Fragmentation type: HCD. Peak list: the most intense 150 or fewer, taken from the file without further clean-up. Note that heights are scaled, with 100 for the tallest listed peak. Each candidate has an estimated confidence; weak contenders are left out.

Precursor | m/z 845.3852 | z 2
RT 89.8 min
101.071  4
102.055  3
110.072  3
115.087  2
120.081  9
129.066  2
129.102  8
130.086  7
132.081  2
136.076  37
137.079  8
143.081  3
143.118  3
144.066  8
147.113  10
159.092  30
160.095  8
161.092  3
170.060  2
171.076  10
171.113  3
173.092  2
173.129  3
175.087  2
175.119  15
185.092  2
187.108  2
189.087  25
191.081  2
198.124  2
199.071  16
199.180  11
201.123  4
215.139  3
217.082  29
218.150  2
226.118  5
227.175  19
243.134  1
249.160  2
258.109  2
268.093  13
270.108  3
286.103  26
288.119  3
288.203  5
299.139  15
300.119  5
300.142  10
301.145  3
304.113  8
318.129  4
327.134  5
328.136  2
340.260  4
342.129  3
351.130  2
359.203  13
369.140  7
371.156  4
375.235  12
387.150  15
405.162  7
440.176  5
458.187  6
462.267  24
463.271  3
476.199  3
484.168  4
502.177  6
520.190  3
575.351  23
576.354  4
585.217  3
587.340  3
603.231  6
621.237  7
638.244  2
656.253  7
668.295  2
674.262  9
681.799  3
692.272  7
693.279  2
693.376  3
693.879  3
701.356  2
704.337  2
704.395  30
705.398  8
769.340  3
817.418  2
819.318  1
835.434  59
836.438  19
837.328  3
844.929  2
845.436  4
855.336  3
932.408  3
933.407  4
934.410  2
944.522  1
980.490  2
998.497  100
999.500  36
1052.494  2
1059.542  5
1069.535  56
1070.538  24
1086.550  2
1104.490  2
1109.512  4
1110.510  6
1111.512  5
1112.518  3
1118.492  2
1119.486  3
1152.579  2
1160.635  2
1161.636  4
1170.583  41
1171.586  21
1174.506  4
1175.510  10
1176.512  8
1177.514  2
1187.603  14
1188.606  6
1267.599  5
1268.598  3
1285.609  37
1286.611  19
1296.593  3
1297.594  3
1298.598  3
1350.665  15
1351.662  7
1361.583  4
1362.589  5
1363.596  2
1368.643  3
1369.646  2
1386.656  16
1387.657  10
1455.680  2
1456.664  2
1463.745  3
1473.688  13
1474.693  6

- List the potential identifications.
  DTSTDTAYMELSSLR (confident, 99%)

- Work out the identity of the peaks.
  m/z 102.055: immonium E
m/z 136.076: immonium Y
m/z 137.079: immonium Y isotope
m/z 173.092: int. TA
m/z 173.129: int. LS-CO
m/z 175.119: y1
m/z 189.087: a2
m/z 199.071: b2-H2O
m/z 201.123: int. LS
m/z 215.139: int. EL-CO
m/z 217.082: b2
m/z 243.134: int. EL
m/z 270.108: int. DTA-H2O
m/z 286.103: b3-H2O
m/z 288.119: int. DTA
m/z 288.203: y2
m/z 300.119: int. TDT-H2O
m/z 304.113: b3
m/z 318.129: int. TDT
m/z 375.235: y3
m/z 387.150: b4-H2O
m/z 405.162: b4
m/z 462.267: y4
m/z 463.271: y4 isotope
m/z 502.177: b5-H2O
m/z 520.190: b5
m/z 575.351: y5
m/z 576.354: y5 isotope
m/z 603.231: b6-H2O
m/z 621.237: b6
m/z 674.262: b7-H2O
m/z 692.272: b7
m/z 693.279: b7 isotope
m/z 704.395: y6
m/z 705.398: y6 isotope
m/z 817.418: y7-H2O
m/z 835.434: y7
m/z 836.438: y7 isotope
m/z 837.328: b8-H2O
m/z 855.336: b8
m/z 980.490: y8-H2O
m/z 998.497: y8
m/z 999.500: y8 isotope
m/z 1069.535: y9
m/z 1070.538: y9 isotope
m/z 1152.579: y10-H2O
m/z 1170.583: y10
m/z 1171.586: y10 isotope
m/z 1267.599: y11-H2O
m/z 1268.598: y11-H2O isotope
m/z 1285.609: y11
m/z 1286.611: y11 isotope
m/z 1368.643: y12-H2O
m/z 1369.646: y12-H2O isotope
m/z 1386.656: y12
m/z 1387.657: y12 isotope
m/z 1455.680: y13-H2O
m/z 1456.664: y13-NH3
m/z 1473.688: y13
m/z 1474.693: y13 isotope

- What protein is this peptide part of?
  Immunoglobulin heavy variable 1-69-2 (IGHV1-69-2, A0A0G2JMI3), residues 92 to 106; number of other genes with the same peptide: 1.

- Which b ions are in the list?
  b2, b3, b4, b5, b6, b7 and b8.

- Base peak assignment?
  m/z 998.497 is identified as y8, representing the last 8 residues (YMELSSLR), charge 1+.

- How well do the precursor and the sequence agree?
  Calculated m/z 845.3854 implies an error of -0.3 ppm.